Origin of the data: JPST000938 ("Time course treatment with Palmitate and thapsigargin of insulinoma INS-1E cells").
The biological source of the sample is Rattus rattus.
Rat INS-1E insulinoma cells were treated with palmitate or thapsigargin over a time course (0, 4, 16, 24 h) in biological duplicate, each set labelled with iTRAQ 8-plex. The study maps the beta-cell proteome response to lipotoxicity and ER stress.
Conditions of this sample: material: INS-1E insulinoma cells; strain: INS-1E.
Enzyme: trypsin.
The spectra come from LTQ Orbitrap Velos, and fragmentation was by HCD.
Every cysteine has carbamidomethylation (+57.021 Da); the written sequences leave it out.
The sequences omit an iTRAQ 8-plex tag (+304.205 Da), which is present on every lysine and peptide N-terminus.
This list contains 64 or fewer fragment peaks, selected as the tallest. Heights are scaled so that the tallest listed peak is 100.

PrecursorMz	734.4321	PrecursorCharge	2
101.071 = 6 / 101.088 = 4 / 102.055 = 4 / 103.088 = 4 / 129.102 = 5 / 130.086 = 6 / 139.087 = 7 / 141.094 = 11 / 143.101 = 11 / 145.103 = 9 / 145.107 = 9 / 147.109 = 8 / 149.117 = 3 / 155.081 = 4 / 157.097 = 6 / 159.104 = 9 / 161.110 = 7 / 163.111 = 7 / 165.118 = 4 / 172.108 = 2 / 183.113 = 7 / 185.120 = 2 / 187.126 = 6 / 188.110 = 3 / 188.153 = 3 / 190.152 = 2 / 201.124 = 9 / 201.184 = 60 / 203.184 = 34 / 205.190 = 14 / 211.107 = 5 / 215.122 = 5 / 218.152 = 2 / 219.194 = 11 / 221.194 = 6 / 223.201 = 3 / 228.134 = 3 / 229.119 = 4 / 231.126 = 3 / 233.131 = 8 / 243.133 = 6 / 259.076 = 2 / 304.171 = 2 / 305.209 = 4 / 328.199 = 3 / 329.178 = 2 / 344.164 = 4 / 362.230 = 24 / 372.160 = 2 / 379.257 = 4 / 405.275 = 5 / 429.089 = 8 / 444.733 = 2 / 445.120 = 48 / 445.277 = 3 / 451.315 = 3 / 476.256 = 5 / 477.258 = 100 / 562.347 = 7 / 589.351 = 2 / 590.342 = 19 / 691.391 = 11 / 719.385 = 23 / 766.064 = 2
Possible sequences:
- GDLEVQAK, 0.99
Elemental formula: C50[13C]14H110N16[15N]2O20
Matched intensity: 33%
Backbone bonds with an ion: 5 of 7
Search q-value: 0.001
Residues the ladder does not order: V5-A7
Marked peaks:
101.071 = 6 Q immonium / 101.088 = 4 ? / 102.055 = 4 E immonium / 103.088 = 4 ? / 129.102 = 5 ? / 130.086 = 6 ? / 139.087 = 7 ? / 141.094 = 11 ? / 143.101 = 11 ? / 145.103 = 9 ? / 145.107 = 9 ? / 147.109 = 8 ? / 149.117 = 3 ? / 155.081 = 4 ? / 157.097 = 6 ? / 159.104 = 9 ? / 161.110 = 7 ? / 163.111 = 7 ? / 165.118 = 4 ? / 172.108 = 2 ? / 183.113 = 7 ? / 185.120 = 2 ? / 187.126 = 6 ? / 188.110 = 3 ? / 188.153 = 3 ? / 190.152 = 2 ? / 201.124 = 9 ? / 201.184 = 60 ? / 203.184 = 34 ? / 205.190 = 14 ? / 211.107 = 5 ? / 215.122 = 5 ? / 218.152 = 2 ? / 219.194 = 11 ? / 221.194 = 6 ? / 223.201 = 3 ? / 228.134 = 3 ? / 229.119 = 4 ? / 231.126 = 3 ? / 233.131 = 8 ? / 243.133 = 6 ? / 259.076 = 2 ? / 304.171 = 2 ? / 305.209 = 4 tag ion / 328.199 = 3 ? / 329.178 = 2 ? / 344.164 = 4 ? / 362.230 = 24 b1 / 372.160 = 2 ? / 379.257 = 4 ? / 405.275 = 5 ? / 429.089 = 8 ? / 444.733 = 2 ? / 445.120 = 48 ? / 445.277 = 3 ? / 451.315 = 3 y1 / 476.256 = 5 ? / 477.258 = 100 b2 / 562.347 = 7 a3 / 589.351 = 2 ? / 590.342 = 19 b3 / 691.391 = 11 a4 / 719.385 = 23 b4 / 766.064 = 2 ?